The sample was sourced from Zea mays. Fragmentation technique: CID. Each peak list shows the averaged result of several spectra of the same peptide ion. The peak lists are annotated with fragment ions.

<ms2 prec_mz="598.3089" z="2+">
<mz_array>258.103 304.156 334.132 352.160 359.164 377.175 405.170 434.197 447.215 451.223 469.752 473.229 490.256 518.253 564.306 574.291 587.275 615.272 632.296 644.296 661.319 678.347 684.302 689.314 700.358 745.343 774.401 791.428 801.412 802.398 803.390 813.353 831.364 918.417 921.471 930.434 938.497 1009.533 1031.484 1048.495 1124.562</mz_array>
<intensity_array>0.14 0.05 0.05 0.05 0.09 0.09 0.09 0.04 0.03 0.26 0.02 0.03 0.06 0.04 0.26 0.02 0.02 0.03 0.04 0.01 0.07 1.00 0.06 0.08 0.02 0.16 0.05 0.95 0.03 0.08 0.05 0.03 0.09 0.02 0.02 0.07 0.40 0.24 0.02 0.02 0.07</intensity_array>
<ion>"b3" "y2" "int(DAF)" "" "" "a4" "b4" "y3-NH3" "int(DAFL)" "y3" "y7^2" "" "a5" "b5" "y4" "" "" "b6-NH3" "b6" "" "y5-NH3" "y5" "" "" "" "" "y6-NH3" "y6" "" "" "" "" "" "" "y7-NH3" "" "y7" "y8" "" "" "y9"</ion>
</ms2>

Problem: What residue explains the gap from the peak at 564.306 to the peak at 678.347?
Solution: Taking the difference yields 114.041, in agreement with asparagine (N), residue mass 114.043.

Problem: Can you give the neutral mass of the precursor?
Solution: Neutral mass: 1194.603 Da; formula: (m/z − 1.00728) × 2.

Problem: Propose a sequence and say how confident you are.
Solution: ADAFLNIFER
Confidence in the match: 0.99
Runners-up: -

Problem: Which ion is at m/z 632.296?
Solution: Ion b6 is the peak at m/z 632.296: the first 6 residues (ADAFLN), charge 1+.

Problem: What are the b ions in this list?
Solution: b3, b4, b5 and b6.

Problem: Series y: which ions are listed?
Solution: y2, y3, y4, y5, y6, y7, y8 and y9.

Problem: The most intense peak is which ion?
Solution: Peak at m/z 678.347, assigned y5: the last 5 residues (NIFER), charge 1+.